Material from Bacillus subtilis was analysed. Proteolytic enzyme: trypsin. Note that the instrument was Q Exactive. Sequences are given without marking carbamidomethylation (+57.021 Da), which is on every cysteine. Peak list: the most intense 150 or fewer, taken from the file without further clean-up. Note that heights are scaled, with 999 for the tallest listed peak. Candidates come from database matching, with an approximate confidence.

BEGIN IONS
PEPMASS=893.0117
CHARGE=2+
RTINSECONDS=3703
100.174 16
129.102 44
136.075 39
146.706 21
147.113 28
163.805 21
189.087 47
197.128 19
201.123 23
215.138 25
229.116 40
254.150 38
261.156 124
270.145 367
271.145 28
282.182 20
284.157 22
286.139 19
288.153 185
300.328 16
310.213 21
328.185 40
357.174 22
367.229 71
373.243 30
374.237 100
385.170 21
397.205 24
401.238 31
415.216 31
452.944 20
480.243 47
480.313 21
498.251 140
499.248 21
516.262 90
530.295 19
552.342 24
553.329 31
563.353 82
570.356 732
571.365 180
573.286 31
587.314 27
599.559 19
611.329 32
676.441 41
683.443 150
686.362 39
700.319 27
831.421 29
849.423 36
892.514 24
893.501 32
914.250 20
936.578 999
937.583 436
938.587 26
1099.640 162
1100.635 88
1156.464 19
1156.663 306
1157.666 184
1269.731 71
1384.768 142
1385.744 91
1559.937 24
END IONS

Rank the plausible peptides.
#1 TSVIDLGYPGVLPVLNK (almost certain)

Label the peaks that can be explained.
936.578 y9 | 570.356 y5 | 937.583 y9+i | 270.145 b3-18 | 1156.663 y11 | 288.153 b3 | 1157.666 y11+i | 1099.640 y10 | 683.443 y6 | 1384.768 y13 | 498.251 b5-18 | 261.156 y2 | 374.237 y3 | 516.262 b5 | 1100.635 y10+i | 563.353 int. PGVLPV | 367.229 int. PGVL | 1269.731 y12 | 189.087 b2 | 129.102 y1-18 | 229.116 int. ID | 328.185 int. VID | 136.075 Y immonium | 686.362 b7 | 254.150 int. PGV | 849.423 b8 | 611.329 b6-18 | 401.238 b4 | 553.329 y5-17 | 415.216 int. SVID | 373.243 a4 | 831.421 b8-18 | 271.145 b3-18+i | 147.113 y1 | 938.587 y9+2i | 201.123 int. ID-28 | 310.213 int. VLP | 286.139 int. DLG | 197.128 int. PV

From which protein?
Aspartyl/glutamyl-tRNA(Asn/Gln) amidotransferase subunit B (gatB, O30509), residues 37 to 53.

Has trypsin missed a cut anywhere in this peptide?
None.

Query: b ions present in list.
b2, b3, b4, b5, b7 and b8.

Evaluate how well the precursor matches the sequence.
The calculated m/z comes out at 893.0115, for an error of +0.3 ppm.